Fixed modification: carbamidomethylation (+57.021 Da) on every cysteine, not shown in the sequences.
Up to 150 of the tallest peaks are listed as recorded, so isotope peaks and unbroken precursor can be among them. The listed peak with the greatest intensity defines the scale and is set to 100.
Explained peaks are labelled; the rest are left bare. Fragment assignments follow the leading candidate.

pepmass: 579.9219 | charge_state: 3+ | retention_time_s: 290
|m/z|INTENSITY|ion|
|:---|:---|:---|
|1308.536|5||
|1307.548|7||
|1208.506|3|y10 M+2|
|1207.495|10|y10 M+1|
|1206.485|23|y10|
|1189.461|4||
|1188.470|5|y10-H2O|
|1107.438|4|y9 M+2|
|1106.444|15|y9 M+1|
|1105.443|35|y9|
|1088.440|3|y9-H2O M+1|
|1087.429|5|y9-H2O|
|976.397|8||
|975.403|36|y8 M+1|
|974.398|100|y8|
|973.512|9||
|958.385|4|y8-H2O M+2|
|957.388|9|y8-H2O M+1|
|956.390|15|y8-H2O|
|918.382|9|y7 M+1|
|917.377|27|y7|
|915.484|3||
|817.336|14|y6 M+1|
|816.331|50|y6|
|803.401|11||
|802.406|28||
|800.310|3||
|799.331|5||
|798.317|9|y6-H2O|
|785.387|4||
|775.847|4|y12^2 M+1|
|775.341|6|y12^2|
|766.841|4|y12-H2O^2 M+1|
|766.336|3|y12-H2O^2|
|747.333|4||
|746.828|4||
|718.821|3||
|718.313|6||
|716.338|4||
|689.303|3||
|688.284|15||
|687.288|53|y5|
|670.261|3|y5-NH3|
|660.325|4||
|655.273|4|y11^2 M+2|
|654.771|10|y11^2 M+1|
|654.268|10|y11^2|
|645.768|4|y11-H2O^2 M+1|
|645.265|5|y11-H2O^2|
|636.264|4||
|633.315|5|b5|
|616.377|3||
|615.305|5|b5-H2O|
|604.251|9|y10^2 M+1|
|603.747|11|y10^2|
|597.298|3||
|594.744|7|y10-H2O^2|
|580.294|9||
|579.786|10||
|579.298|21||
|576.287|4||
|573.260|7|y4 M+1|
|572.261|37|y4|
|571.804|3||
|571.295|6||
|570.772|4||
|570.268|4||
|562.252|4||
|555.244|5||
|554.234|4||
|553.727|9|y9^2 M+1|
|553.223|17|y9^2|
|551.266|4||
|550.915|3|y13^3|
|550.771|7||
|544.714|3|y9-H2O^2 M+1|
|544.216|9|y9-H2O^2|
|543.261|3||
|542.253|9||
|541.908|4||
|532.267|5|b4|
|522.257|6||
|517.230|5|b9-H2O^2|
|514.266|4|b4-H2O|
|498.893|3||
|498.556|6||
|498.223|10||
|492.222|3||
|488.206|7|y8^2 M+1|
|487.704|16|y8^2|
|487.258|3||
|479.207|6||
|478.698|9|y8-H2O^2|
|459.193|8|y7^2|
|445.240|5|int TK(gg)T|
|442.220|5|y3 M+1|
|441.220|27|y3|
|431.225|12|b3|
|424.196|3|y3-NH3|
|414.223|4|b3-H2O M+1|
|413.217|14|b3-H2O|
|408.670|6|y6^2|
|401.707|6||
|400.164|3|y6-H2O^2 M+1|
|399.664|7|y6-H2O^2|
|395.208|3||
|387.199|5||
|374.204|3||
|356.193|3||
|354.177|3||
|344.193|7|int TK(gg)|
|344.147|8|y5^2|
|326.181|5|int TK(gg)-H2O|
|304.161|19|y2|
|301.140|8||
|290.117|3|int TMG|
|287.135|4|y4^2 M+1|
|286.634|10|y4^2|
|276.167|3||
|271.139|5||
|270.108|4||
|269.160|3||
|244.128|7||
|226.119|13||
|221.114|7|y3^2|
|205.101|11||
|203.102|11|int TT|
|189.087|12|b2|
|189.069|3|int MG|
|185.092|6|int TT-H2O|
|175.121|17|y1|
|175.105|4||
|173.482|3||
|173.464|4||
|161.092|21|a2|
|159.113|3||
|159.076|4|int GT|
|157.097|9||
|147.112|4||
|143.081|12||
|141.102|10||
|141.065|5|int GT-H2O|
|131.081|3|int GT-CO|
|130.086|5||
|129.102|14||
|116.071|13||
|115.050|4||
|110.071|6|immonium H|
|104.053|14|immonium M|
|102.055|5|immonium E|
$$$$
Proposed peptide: STK(gg)TTMGTEDMHER
Posterior probability: 99%
Calculated monoisotopic mass: 1736.7458 Da; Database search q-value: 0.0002; Measured neutral mass: 1736.744 Da; Order not fixed by the main ion series: none

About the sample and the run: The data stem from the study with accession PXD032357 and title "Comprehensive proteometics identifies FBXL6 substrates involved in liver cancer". Source species: Mus musculus. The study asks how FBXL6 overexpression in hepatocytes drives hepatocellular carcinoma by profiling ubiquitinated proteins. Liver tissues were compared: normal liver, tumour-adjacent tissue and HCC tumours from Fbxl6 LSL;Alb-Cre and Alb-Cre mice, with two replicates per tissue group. Recorded for this sample: material: liver tissue; health: hepatocellular carcinoma. Proteins were subjected to digestion with trypsin. The mass spectrometer used was Orbitrap Fusion, with HCD as the fragmentation method.